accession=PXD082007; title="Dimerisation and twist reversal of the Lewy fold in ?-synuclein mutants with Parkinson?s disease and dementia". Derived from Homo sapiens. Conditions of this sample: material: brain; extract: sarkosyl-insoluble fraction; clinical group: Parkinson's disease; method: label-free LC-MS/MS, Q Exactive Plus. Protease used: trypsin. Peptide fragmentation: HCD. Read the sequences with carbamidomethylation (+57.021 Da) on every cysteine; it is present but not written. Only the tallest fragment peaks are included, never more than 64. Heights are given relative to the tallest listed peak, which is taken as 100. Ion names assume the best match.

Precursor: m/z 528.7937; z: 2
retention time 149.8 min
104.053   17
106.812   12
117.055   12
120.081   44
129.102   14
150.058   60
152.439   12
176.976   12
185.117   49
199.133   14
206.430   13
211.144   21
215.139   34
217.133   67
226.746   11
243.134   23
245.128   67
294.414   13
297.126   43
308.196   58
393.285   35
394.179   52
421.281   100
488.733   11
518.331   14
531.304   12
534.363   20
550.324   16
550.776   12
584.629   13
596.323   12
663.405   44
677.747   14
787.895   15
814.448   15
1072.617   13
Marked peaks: 150.058 = y1 +M; 297.126 = y2 +F; 394.179 = y3 +P; 814.448 = y7; 243.134 = b2 +LE; 550.324 = b5 +PPL; 663.405 = b6 +I; 215.139 = a2; 308.196 = int PPL; 421.281 = int PPLI; 518.331 = int PPLIP; 104.053 = imm. M; 120.081 = imm. F
Putative peptide: LEPPLIPFM
Conf.: 0.99
Alternative assignments: -
Monoisotopic mass: 1055.5725 Da
Precursor mass error: +0.3 ppm
Explained intensity: 52%
Backbone bonds with an ion: 5 of 8
Protein's organism: Homo sapiens
Precursor neutral mass: 1055.573 Da
Peptide ends: one end was not made by the enzyme
Order not shown by the fragments: L1-E2, P3-L5